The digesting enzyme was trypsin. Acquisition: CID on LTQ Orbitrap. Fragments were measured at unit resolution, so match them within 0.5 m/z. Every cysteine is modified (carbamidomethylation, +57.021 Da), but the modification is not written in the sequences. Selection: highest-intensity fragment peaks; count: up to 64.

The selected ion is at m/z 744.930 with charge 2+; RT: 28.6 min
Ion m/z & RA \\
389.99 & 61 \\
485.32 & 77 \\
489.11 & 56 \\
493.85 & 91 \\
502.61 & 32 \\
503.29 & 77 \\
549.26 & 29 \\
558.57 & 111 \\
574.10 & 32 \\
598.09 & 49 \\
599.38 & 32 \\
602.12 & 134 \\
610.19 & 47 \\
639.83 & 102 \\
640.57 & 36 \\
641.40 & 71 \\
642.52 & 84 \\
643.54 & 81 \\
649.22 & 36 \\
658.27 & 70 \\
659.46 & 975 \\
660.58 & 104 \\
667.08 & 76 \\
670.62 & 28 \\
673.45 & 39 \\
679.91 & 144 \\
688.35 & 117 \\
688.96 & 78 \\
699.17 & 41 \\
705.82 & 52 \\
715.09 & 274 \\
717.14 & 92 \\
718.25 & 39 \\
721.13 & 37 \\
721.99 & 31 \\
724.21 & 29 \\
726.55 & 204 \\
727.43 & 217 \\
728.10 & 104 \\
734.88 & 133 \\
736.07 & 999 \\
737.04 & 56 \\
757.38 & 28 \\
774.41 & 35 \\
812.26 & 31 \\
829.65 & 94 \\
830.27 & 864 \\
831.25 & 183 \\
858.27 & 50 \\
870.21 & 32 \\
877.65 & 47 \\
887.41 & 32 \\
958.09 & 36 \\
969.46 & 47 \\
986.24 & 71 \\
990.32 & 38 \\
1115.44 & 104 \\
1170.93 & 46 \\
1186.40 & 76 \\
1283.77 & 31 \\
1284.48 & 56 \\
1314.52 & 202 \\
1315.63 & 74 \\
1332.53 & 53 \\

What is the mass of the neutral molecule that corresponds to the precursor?
Neutral mass: 1487.845 Da; formula: (m/z − 1.00728) × 2.

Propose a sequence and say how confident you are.
IPYEVLDKISRR (high)

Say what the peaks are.
493.85 [y8²⁺]; 558.57 [y9²⁺]; 574.10 [a5]; 602.12 [b5]; 639.83 [y10²⁺]; 659.46 [y5]; 660.58 [y5 isotope]; 688.35 [y11²⁺]; 715.09 [b6]; 736.07 [prec-H2O²⁺]; 774.41 [y6]; 812.26 [b7-H2O]; 830.27 [b7]; 831.25 [b7 isotope]; 887.41 [y7]; 969.46 [y8-NH3]; 1115.44 [y9]; 1314.52 [b11]; 1315.63 [b11 isotope]

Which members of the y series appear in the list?
y5, y6, y7, y8, y9, y10 and y11.

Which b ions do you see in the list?
b5, b6, b7 and b11.

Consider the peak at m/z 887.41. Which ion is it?
m/z 887.41 is identified as y7, representing the last 7 residues (LDKISRR), charge 1+.